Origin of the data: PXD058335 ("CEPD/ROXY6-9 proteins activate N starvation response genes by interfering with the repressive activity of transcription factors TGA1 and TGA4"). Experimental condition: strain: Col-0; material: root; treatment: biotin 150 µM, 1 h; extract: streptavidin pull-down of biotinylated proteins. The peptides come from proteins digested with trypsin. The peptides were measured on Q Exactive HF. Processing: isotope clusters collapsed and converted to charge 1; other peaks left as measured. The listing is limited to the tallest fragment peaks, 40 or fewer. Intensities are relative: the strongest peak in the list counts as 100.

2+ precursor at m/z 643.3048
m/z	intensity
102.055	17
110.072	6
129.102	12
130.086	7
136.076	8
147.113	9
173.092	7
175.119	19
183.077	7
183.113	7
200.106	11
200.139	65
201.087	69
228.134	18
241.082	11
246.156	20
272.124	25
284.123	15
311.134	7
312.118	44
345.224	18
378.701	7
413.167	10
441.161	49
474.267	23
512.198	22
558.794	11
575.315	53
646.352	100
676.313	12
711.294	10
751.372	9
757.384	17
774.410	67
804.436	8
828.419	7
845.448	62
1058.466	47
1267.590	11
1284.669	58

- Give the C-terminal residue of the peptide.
  Arginine, written R.

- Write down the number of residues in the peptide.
  The peptide has 12 residues.

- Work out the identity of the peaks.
  y1 +R (175.119), y2 +A (246.156), y3 +V (345.224), y4 +E (474.267), y5 +T (575.315), y6 +A (646.352), y7 +Q (774.410), y8 +A (845.448), b2 +[-17.0265]-QE (241.082), b3 +A (312.118), b4 +E (441.161), b5 +A (512.198), b7 +QA (711.294), y7-17 (757.384), y7-18^2+ (378.701), y8-17 (828.419), a3 (284.123), a4 (413.167), int(AT) (173.092), int(EA-18) (183.077), int(EA) (201.087), int(AEA) (272.124), E immonium (102.055)

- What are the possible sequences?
  1. [-17.0265]-QEAEAQATEVAR (confidence 0.99)

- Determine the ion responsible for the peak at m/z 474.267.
  Peak m/z 474.267 -> y4: the last 4 residues (EVAR), charge 1+.